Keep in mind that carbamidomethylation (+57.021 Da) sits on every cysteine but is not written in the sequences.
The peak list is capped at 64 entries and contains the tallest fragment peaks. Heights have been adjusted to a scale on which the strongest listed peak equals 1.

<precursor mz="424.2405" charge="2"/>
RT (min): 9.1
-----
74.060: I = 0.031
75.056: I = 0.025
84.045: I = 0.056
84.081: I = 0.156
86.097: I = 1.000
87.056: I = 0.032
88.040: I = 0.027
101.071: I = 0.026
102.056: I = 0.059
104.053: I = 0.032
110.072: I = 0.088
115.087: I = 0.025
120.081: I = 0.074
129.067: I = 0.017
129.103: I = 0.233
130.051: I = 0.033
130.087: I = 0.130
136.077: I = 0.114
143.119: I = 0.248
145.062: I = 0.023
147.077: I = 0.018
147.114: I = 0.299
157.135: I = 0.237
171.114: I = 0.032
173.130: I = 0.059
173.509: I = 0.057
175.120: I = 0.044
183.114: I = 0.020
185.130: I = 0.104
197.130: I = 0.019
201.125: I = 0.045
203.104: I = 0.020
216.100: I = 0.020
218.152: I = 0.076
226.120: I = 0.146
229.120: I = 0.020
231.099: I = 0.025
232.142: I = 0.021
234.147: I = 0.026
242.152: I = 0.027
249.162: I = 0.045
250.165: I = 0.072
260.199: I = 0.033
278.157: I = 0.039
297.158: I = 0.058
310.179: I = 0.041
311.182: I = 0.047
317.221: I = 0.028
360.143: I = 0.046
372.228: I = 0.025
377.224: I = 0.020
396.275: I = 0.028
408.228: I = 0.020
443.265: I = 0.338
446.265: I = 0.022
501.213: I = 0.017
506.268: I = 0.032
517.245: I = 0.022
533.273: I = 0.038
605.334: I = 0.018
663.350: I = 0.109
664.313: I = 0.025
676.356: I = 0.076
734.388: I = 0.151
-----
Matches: {"IAGYPQAK": "very strong, 99%"}
Mods: none | Molecular formula: C39H62N10O11 | Calculated mass: 846.4600 Da | Precursor error: +7.7 ppm | Explained intensity: 65% | From protein: Putative carboxymethylenebutenolidase (YDL086W, Q07505)
Interpreted peaks:
| m/z | ion |
|---|---|
| 86.10 | imm. L/I |
| 443.27 | y4 |
| 147.11 | y1 |
| 157.14 | a2 |
| 129.10 | y1-18 |
| 84.08 | imm. K-17 |
| 734.39 | y7 |
| 226.12 | internal PQ |
| 130.09 | y1-17 |
| 136.08 | imm. Y |
| 663.35 | y6 |
| 185.13 | b2 |
| 218.15 | y2 |
| 297.16 | internal PQA |
| 84.05 | imm. Q-17 |
| 201.13 | y2-17 |
| 242.15 | b3 |
| 101.07 | imm. Q |
| 129.07 | internal AG |

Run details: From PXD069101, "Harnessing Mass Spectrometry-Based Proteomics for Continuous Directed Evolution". Taxon: Saccharomyces cerevisiae. The sample: method: nano C18 LC, Orbitrap Fusion DDA, label-free. The proteins underwent trypsin digestion. Fragmentation = HCD.